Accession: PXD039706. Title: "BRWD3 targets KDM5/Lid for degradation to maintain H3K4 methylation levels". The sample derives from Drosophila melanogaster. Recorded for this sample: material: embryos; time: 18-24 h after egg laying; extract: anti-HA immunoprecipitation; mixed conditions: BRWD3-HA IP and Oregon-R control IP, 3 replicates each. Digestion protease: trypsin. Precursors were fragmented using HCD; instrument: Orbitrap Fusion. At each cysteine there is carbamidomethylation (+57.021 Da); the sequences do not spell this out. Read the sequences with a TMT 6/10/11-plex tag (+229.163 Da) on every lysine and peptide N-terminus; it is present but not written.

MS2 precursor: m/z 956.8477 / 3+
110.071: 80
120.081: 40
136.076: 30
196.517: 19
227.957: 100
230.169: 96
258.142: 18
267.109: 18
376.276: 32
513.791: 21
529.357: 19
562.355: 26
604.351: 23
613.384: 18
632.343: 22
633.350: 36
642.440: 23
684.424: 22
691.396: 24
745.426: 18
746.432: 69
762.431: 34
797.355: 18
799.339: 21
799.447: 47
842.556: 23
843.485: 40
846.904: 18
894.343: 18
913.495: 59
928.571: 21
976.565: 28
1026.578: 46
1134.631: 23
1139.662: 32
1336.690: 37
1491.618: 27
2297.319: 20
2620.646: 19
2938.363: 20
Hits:
- VNGIADNLIQAGHSDSATIAEWK [0.99]
Modified residues: only the fixed ones
Molecular formula: C120[13C]8H204N32[15N]2O40
Calculated mass: 2867.5183 Da
Precursor error: +1.0 ppm
Matched intensity: 46%
Order not shown by the fragments: V1-I4, Q10-H13, S14-D15, S16-A17, T18-I19
Annotation: y1 +K (376.276), y2 +W (562.355), y3 +E (691.396), y4 +A (762.431), y6 +TI (976.565), y8 +SA (1134.631), y10 +SD (1336.690), b4 (613.384), b5 +A (684.424), b6 +D (799.447), b7 +N (913.495), b8 +L (1026.578), b9 +I (1139.662), Imm-H (110.071), tag ion (230.169)